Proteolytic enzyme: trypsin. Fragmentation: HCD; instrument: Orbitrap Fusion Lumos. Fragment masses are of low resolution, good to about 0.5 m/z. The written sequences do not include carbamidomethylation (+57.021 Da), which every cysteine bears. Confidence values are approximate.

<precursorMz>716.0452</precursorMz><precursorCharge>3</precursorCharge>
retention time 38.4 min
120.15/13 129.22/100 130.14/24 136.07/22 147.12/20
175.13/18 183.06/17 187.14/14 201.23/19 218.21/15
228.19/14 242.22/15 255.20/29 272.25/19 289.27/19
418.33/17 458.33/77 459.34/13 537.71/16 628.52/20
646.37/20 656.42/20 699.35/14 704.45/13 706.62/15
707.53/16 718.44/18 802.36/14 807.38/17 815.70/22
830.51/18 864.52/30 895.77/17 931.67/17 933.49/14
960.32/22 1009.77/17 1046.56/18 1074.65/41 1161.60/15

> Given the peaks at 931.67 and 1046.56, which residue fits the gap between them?
The gap comes to 114.89. The residue that fits is aspartate (D), residue mass 115.03.

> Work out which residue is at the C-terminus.
Residue: lysine (K).

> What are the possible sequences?
KVEGELKSTQDTLAEVEAAK
Assignment confidence: 99%
Other contenders: none

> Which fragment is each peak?
129.22: y1-H2O; 147.12: y1; 218.21: y2; 228.19: b2; 272.25: y3-NH3 or b5^2; 289.27: y3; 418.33: y4; 646.37: y6; 656.42: b6; 699.35: y7-H2O; 706.62: b13-H2O^2; 802.36: y15^2; 815.70: b15^2; 830.51: y8; 895.77: y17^2; 931.67: y9; 960.32: y18^2; 1009.77: y19^2; 1046.56: y10

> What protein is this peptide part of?
Myosin heavy chain (A0A913XA98), residues 1040 to 1059; number of other genes with the same peptide: 1.

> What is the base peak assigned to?
mz=129.22; ion=y1-H2O; description=the last residue (K), charge 1+ after loss of water

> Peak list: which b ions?
b2, b6 and b15.

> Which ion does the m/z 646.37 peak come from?
You are looking at y6 at m/z 646.37, which corresponds to the last 6 residues (EVEAAK), charge 1+.